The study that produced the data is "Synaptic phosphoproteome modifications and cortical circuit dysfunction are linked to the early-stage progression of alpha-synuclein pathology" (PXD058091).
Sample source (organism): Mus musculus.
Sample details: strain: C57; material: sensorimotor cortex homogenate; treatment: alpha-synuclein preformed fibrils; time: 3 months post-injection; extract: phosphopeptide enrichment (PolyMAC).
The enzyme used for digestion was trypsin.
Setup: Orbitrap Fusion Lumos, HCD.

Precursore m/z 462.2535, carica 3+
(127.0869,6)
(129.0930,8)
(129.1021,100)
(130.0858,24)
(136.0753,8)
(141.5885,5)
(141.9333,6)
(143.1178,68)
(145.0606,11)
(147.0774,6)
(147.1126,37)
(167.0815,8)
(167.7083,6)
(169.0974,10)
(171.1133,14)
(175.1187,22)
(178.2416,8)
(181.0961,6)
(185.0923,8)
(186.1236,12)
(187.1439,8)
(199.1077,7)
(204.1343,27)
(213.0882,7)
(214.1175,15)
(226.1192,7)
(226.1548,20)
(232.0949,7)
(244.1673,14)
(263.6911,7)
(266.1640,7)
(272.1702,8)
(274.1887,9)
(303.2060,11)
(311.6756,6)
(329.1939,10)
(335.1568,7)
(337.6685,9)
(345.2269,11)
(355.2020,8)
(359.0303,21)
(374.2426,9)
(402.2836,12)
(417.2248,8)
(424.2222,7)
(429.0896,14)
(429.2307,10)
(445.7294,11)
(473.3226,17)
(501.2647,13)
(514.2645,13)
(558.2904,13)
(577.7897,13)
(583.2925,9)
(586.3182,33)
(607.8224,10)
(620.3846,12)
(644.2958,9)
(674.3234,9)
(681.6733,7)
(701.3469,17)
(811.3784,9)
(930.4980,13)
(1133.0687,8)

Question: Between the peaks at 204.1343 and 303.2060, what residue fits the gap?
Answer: The match is valine (V): gap 99.0717, residue mass 99.0684.

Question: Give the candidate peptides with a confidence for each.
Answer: GIVNATKDPDAVGK [99%]

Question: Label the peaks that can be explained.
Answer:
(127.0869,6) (none)
(129.0930,8) (none)
(129.1021,100) (y(1)-18)
(130.0858,24) (y(1)-17)
(136.0753,8) (none)
(141.5885,5) (none)
(141.9333,6) (none)
(143.1178,68) (a(2))
(145.0606,11) (none)
(147.0774,6) (none)
(147.1126,37) (y(1))
(167.0815,8) (none)
(167.7083,6) (none)
(169.0974,10) (none)
(171.1133,14) (b(2))
(175.1187,22) (none)
(178.2416,8) (none)
(181.0961,6) (none)
(185.0923,8) (none)
(186.1236,12) (y(2)-18)
(187.1439,8) (none)
(199.1077,7) (none)
(204.1343,27) (y(2))
(213.0882,7) (none)
(214.1175,15) (none)
(226.1192,7) (none)
(226.1548,20) (none)
(232.0949,7) (none)
(244.1673,14) (none)
(263.6911,7) (none)
(266.1640,7) (none)
(272.1702,8) (none)
(274.1887,9) (none)
(303.2060,11) (y(3))
(311.6756,6) (none)
(329.1939,10) (none)
(335.1568,7) (none)
(337.6685,9) (none)
(345.2269,11) (none)
(355.2020,8) (none)
(359.0303,21) (none)
(374.2426,9) (y(4))
(402.2836,12) (none)
(417.2248,8) (none)
(424.2222,7) (none)
(429.0896,14) (none)
(429.2307,10) (none)
(445.7294,11) (none)
(473.3226,17) (none)
(501.2647,13) (y(10)^2)
(514.2645,13) (none)
(558.2904,13) (y(11)^2)
(577.7897,13) (none)
(583.2925,9) (none)
(586.3182,33) (y(6))
(607.8224,10) (y(12)^2)
(620.3846,12) (none)
(644.2958,9) (none)
(674.3234,9) (none)
(681.6733,7) (none)
(701.3469,17) (y(7))
(811.3784,9) (none)
(930.4980,13) (y(9))
(1133.0687,8) (none)

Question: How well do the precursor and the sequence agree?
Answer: Since the calculated m/z is 462.2525, the error works out to +2.1 ppm.

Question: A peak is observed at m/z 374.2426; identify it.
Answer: Peak at m/z 374.2426, assigned y(4): the last 4 residues (AVGK), charge 1+.

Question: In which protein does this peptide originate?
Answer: NADH dehydrogenase [ubiquinone] 1 alpha subcomplex subunit 9, mitochondrial (Ndufa9, Q9DC69), residues 248 to 261.

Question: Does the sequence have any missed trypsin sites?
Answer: The missed-cleavage count is 1, with no cut after K7.